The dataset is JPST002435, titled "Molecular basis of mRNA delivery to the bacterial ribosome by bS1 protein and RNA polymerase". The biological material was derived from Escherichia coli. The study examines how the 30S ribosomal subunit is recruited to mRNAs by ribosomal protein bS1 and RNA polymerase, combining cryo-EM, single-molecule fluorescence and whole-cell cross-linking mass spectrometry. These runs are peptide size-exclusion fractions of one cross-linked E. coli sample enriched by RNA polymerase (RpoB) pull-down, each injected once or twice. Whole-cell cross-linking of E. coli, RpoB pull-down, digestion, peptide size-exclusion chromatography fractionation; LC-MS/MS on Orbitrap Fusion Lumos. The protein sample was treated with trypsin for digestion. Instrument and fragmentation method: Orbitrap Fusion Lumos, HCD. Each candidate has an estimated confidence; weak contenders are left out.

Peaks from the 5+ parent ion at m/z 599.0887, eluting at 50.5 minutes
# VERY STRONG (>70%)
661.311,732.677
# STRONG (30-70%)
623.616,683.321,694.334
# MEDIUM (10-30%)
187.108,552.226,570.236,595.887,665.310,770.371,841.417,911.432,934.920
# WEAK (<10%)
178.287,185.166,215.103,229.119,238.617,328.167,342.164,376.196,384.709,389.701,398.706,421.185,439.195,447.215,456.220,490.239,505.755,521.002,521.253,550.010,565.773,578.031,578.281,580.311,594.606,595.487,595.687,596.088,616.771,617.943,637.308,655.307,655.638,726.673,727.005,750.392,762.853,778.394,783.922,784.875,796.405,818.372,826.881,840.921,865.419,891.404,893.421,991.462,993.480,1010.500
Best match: ETHAMLLDVLSEQHEQHQDLFNSNR
Estimated probability: 99%
Modifications: none
Calculated monoisotopic mass: 2990.3941 Da
Mass error: +4.4 ppm
Matched intensity: 78%
Cleavages seen: 17 of 24
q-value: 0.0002
Source protein: Chromosome partition protein MukB (mukB, Q8XDG0)
Protein positions: 1281-1305
Stretches of unproven order: E1-A4, H14-Q16, S23-R25
What each peak is: 376.20 [y3 +SNR]; 490.24 [y4 +N]; 637.31 [y5 +F]; 750.39 [y6 +L]; 865.42 [y7 +D]; 993.48 [y8 +Q]; 565.77 [y9²⁺ +H]; 762.85 [y12²⁺ +HEQ]; 826.88 [y13²⁺ +Q]; 891.40 [y14²⁺ +E]; 594.61 [y14³⁺]; 934.92 [y15²⁺ +S]; 623.62 [y15³⁺]; 991.46 [y16²⁺ +L]; 661.31 [y16³⁺]; 732.68 [y18³⁺ +DV]; 770.37 [y19³⁺ +L]; 439.20 [b4]; 570.24 [b5 +M]; 683.32 [b6 +L]; 342.16 [b6²⁺]; 796.41 [b7 +L]; 398.71 [b7²⁺]; 911.43 [b8 +D]; 456.22 [b8²⁺]; 1010.50 [b9 +V]; 505.76 [b9²⁺]; 818.37 [y13-NH3²⁺]; 421.19 [b4-H2O]; 552.23 [b5-H2O]; 665.31 [b6-H2O]; 778.39 [b7-H2O]; 389.70 [b7-H2O²⁺]; 893.42 [b8-H2O]; 447.22 [b8-H2O²⁺]; 595.49 [precursor-H2O⁵⁺]; 595.69 [precursor-NH3⁵⁺]; 187.11 [DV-CO internal]; 215.10 [DV internal]; 229.12 [LD internal]; 595.89 [precursor-NH3⁵⁺ iso1]; 596.09 [precursor-NH3⁵⁺ iso2]